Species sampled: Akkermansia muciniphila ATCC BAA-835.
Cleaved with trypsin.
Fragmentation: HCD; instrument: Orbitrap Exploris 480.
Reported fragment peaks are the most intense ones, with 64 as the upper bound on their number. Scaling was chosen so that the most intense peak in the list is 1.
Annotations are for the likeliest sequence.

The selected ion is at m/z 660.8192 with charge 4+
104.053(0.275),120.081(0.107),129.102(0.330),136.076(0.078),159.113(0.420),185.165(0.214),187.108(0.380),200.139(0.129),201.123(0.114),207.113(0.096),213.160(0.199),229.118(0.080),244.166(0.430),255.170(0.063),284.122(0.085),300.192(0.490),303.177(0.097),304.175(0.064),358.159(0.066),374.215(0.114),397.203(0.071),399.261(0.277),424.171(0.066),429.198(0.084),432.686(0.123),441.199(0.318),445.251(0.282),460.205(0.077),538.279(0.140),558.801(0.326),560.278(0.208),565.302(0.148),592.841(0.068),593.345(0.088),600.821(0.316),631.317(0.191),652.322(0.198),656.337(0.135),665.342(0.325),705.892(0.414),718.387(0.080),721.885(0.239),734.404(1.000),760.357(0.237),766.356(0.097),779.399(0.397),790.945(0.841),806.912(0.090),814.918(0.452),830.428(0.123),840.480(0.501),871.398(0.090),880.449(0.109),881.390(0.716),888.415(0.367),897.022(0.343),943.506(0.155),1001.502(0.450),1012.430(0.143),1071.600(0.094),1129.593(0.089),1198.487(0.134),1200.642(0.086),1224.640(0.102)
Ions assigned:
303.177: y3 +GAR
374.215: y4 +A
445.251: y5 +A
560.278: y6 +D
631.317: y7 +A
760.357: y8 +E
888.415: y9 +Q
1001.502: y10 +L
1129.593: y11 +K
565.302: y11(2+)
1200.642: y12 +A
600.821: y12(2+)
665.342: y13(2+) +E
721.885: y14(2+) +L
779.399: y15(2+) +D
814.918: y16(2+) +A
304.175: b2 +FR
538.279: b4 +YA
652.322: b5 +N
766.356: b6 +N
881.390: b7 +D
441.199: b7(2+)
1012.430: b8 +M
1198.487: b10 +AD
871.398: y9-NH3
656.337: y13-H2O(2+)
432.686: b7-NH3(2+)
200.139: internal AK
201.123: internal DL-CO
229.118: internal DL
358.159: internal DLE
429.198: internal ADLE
104.053: M immonium
120.081: F immonium
136.076: Y immonium
Call: FRYANNDMADLEAKLQEADAAGAR (confidence 0.99)
PTMs: none; Precursor error: +3.0 ppm; Backbone bonds with an ion: 19 of 23; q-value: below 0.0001; Protein's organism: Akkermansia muciniphila; Neutral mass: 2639.248 Da